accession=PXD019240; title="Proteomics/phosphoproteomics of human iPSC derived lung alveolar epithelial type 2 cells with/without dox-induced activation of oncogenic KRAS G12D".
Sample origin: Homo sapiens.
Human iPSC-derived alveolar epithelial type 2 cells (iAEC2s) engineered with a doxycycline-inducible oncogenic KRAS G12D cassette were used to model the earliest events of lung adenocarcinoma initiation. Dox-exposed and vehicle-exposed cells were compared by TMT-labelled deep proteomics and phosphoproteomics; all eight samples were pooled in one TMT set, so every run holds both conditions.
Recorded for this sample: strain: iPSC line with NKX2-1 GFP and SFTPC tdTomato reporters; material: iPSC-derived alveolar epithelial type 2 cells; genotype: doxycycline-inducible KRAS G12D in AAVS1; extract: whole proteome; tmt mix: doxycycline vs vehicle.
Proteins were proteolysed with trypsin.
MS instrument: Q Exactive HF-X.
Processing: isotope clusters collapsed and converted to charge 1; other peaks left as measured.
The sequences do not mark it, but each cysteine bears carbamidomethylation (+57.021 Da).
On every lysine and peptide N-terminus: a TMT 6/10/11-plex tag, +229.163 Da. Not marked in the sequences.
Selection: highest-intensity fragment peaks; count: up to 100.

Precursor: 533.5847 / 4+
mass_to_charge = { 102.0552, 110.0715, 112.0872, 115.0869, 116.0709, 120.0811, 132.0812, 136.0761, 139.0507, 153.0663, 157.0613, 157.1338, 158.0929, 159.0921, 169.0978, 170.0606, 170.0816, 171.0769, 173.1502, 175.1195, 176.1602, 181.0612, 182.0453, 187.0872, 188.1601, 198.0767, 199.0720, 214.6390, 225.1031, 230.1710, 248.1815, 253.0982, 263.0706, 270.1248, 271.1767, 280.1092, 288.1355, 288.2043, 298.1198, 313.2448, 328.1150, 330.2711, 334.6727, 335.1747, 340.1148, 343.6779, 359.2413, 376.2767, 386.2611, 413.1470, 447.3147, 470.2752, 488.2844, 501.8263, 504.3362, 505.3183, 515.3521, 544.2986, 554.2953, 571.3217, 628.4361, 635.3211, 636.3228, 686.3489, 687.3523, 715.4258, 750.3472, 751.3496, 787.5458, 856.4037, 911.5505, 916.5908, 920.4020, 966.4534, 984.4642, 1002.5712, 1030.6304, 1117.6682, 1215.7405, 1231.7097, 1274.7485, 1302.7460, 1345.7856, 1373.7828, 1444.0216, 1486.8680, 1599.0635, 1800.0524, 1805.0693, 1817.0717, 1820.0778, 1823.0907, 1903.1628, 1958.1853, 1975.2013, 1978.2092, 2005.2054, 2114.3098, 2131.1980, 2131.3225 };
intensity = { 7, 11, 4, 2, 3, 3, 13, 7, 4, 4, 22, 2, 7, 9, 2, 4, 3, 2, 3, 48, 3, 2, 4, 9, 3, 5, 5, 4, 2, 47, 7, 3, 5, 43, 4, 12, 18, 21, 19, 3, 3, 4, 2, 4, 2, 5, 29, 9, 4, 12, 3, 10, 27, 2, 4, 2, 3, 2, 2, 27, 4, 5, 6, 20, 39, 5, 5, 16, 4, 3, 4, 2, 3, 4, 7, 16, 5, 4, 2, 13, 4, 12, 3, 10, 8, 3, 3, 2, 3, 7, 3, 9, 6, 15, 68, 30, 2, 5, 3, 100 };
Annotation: 175.1195: y1 +R | 1215.7405: y9 | 787.5458: b3 +SIK | 916.5908: b4 +E | 1030.6304: b5 +N | 1117.6682: b6 +S | 1231.7097: b7 +N | 1302.7460: b8 +A | 1373.7828: b9 +A | 1486.8680: b10 +I | 158.0929: y1-NH3 | 515.3521: y2-NH3 | 628.4361: y3-NH3 | 1274.7485: a8 | 1345.7856: a9 | 2131.3225: p | 102.0552: Imm-E | 112.0872: Imm-R-NH3 | 230.1710: cleaved tag
Rank 1: SIKENSNAAIIKR, probability 90%
Elemental formula: C85[13C]12H170N23[15N]3O26
Calculated mass: 2130.3093 Da
Error: +0.2 ppm
Matched intensity: 28%
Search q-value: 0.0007
From protein: General transcription factor IIH subunit 1 (GTF2H1, P32780)
Observed mass: 2130.310 Da
Order taken from the database: S1-K3, I11-K12